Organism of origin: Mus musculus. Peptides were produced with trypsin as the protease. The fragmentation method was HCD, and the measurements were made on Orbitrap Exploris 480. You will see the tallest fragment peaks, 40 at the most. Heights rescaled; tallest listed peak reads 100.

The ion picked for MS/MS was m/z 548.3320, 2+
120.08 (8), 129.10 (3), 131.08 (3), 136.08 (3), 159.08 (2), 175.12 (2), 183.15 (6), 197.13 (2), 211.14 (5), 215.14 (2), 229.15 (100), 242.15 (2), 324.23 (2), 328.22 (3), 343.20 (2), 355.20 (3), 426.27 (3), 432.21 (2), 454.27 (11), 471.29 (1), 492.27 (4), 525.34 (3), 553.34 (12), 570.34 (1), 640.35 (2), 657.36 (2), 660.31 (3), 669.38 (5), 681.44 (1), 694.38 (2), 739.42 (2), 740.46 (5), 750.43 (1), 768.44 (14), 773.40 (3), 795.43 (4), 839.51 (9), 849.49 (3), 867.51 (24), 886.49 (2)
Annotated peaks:
229.15 y2+
328.22 y3+
669.38 b6+
768.44 b7+
867.51 b8+
211.14 y2-H2O+
553.34 y6-H2O+
750.43 b7-H2O+
849.49 b8-H2O+
839.51 a8+
197.13 int. VP
343.20 int. SGVV
355.20 int. PISG
454.27 int. PISGV
Suggested sequence: KWPISGVVPL 70%
Measured neutral mass: 1094.649 Da